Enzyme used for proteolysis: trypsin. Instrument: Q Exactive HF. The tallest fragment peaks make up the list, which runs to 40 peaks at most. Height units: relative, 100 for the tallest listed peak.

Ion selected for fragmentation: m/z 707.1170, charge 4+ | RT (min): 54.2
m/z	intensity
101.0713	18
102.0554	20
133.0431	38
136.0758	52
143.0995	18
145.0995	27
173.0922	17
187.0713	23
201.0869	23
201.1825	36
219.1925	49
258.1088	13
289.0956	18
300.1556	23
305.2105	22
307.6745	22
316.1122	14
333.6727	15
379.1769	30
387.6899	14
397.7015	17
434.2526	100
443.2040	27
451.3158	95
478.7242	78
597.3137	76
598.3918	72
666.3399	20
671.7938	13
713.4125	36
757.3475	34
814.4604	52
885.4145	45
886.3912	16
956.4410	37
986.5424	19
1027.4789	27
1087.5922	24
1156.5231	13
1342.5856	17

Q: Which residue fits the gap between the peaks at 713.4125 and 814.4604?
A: The distance between the peaks is 101.0479, which fits the residue mass of threonine (T), 101.0477.

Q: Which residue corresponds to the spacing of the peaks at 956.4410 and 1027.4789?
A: The two peaks differ by 71.0379; this matches alanine (A), residue mass 71.0371.

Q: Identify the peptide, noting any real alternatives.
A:
1. (itraq8)-EYC(cam)QAAEGELVAITTATDFK(itraq8) | secure

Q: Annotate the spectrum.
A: {"451.3158": "y1", "713.4125": "y3", "814.4604": "y4", "986.5424": "y6", "1087.5922": "y7", "434.2526": "b1", "597.3137": "b2", "757.3475": "b3", "956.4410": "b5", "1027.4789": "b6", "1156.5231": "b7", "1342.5856": "b9", "173.0922": "int(TA)", "187.0713": "int(EG)", "201.0869": "int(AE)", "258.1088": "int(AEG)", "289.0956": "int(C(cam)Q)", "300.1556": "int(GEL)", "316.1122": "int(EGE)", "101.0713": "Imm-Q", "102.0554": "Imm-E", "133.0431": "Imm-C(cam)", "136.0758": "Imm-Y", "305.2105": "whole tag"}

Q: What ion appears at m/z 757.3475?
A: The ion b3 accounts for m/z 757.3475: the first 3 residues (EYC), charge 1+.